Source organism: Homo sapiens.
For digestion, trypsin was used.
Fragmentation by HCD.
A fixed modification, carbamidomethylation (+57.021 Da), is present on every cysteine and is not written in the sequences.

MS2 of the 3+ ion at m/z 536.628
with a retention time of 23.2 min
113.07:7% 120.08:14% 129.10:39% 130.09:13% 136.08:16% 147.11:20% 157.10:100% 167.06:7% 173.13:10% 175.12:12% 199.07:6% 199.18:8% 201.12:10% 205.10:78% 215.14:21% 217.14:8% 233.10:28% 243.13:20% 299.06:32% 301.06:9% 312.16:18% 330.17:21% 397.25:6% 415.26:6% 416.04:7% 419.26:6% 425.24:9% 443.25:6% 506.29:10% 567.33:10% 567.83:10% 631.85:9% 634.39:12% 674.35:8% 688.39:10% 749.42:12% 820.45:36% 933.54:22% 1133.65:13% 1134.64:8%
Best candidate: TMLESLIADKSGSKK
Confidence in the match: 99%
Runners-up: n/a
Share of listed intensity explained: 62%
Bonds covered: 10 of 14
Measured neutral mass: 1606.862 Da
Residues the ladder does not order: T1-M2, S5-L6, G12-K14
Fragment matches: 129.10 [y1-H2O] | 130.09 [y1-NH3] | 147.11 [y1] | 173.13 [int(SL-CO)] | 201.12 [int(SL)] | 205.10 [a2] | 215.14 [int(LE-CO)] | 233.10 [b2] | 243.13 [int(LE)] | 312.16 [int(LES-H2O)] | 330.17 [int(LES)] | 419.26 [y4] | 443.25 [int(LESL)] | 506.29 [y5] | 567.33 [y11 2+] | 567.83 [y11 2+ isotope] | 631.85 [y12 2+] | 634.39 [y6] | 688.39 [y13 2+] | 749.42 [y7] | 820.45 [y8] | 933.54 [y9] | 1133.65 [y11]